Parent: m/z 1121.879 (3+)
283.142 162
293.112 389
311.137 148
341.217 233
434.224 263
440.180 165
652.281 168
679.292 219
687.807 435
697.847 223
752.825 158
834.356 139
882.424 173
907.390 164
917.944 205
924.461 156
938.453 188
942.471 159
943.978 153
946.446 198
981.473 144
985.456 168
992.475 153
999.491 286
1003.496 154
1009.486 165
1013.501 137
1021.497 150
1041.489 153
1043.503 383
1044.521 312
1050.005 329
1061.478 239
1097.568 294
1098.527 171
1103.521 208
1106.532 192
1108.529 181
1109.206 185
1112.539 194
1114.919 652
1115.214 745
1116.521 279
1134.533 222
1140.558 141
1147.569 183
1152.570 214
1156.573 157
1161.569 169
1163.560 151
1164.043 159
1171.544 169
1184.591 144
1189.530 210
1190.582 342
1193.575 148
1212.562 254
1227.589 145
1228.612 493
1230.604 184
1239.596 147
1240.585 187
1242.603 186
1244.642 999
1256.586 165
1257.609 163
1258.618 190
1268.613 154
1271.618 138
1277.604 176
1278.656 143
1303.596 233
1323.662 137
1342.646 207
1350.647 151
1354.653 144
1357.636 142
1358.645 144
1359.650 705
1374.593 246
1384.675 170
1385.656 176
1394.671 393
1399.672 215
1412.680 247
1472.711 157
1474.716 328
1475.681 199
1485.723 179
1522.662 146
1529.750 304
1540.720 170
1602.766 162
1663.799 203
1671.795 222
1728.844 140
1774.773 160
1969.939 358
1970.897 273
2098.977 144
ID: STWRFHLDLTHPVEDGIFDSGNFEQFLR
Match confidence: 90%
Elemental formula: C154H219N41O45 | Calculated monoisotopic mass: 3362.6109 Da | Backbone bonds with an ion: 7 of 27 | Organism: Mus musculus
Fragment matches: y11 = 1359.650 | b11 = 1394.671 | b8 = 1043.503 | y17 = 1969.939 | b12-NH3 = 1474.716 | y13 = 1529.750 | y10 = 1212.562 | b11^2 = 697.847 | y20-NH3^2 = 1152.570 | b15^2 = 917.944 | b16^2 = 946.446 | y17^2 = 985.456 | y12 = 1472.711 | b9 = 1156.573 | y8-H2O = 992.475

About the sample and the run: Species sampled: Mus musculus. The sample was digested using trypsin. Acquisition details: instrument Q Exactive HF-X, fragmentation HCD.